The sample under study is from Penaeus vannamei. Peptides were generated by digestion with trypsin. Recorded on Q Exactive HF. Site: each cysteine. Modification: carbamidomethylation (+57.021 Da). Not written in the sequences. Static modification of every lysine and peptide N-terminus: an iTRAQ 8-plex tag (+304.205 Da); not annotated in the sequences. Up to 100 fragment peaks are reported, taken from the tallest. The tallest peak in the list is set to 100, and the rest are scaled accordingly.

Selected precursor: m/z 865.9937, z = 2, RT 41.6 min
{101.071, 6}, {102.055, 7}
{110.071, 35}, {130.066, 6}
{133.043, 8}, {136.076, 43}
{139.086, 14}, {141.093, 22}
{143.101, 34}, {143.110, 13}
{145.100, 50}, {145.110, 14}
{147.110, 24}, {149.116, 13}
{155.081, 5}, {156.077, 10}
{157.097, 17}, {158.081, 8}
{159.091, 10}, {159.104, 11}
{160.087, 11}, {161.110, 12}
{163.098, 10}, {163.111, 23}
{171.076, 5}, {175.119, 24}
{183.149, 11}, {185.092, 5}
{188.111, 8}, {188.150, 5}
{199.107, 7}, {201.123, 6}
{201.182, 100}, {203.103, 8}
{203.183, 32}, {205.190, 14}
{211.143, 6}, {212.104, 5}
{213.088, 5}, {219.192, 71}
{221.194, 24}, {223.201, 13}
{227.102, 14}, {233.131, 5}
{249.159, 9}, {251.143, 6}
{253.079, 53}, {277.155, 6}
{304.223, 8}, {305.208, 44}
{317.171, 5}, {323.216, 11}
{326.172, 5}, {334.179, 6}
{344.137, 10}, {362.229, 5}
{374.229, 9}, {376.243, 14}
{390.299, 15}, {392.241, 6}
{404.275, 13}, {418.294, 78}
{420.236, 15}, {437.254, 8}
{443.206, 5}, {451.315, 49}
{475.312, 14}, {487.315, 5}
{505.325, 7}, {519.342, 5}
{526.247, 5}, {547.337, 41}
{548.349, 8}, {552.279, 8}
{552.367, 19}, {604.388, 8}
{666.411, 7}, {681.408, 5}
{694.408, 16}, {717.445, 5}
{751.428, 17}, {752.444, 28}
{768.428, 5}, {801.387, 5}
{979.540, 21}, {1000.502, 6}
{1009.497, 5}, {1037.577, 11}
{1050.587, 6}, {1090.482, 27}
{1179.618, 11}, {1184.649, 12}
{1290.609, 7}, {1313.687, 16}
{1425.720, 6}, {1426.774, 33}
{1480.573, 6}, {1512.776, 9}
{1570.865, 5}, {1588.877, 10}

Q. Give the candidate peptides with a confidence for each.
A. IEFGIDAETK
Match probability: 99%
Competing matches: -

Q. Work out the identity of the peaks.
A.
y1	451.315
y2	552.367
y3	681.408
y4	752.444
y7	1037.577
y8	1184.649
y9	1313.687
b1	418.294
b2	547.337
b3	694.408
b4	751.428
b6	979.540
b8	1179.618
a1	390.299
a2	519.342
a3	666.411
imm(E)	102.055

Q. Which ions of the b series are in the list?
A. b1, b2, b3, b4, b6 and b8.